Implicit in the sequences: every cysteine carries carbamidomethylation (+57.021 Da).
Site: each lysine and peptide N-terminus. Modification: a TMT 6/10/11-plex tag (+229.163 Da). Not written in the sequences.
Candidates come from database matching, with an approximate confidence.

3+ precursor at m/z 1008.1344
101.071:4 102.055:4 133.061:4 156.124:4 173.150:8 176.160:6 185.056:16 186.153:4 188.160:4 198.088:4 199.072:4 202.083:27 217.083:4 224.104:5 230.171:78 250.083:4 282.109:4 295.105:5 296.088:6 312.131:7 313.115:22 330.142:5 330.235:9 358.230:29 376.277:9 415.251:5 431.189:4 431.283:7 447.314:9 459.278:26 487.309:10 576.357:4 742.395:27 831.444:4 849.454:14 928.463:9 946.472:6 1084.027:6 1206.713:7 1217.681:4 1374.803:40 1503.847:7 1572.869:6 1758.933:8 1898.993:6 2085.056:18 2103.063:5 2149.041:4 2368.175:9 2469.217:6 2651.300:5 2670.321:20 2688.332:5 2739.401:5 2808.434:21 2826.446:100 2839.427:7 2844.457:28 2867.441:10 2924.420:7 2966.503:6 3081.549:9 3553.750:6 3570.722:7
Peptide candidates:
#1 QTPADGEAS(ph)GES(ph)EPAKGSEEAK [99%]
Calculated monoisotopic mass: 3021.3826 Da
Intensity explained: 39%
Peak labels:
  230.171 intact tag
  1374.803 y9
  358.230 b1
  742.395 b5
  459.278 b2
  849.454 y6
  376.277 y1
  928.463 b7
  447.314 y2
  330.235 a1
  1758.933 y13-H3PO4
  1206.713 y7
  1503.847 y10
  431.283 a2
  1572.869 y11-H3PO4
  101.071 imm Q
  576.357 y3
  102.055 imm E
  831.444 y6-H2O

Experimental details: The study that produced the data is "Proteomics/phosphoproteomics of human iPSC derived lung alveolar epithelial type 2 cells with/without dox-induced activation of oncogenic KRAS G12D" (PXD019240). organism=Homo sapiens. The sample: strain: iPSC line with NKX2-1 GFP and SFTPC tdTomato reporters; material: iPSC-derived alveolar epithelial type 2 cells; genotype: doxycycline-inducible KRAS G12D in AAVS1; extract: phosphopeptide enrichment; tmt mix: doxycycline vs vehicle. Protein digestion was performed with trypsin. Data were collected on Q Exactive HF-X. The software merged each recognised isotope cluster into one peak at charge 1.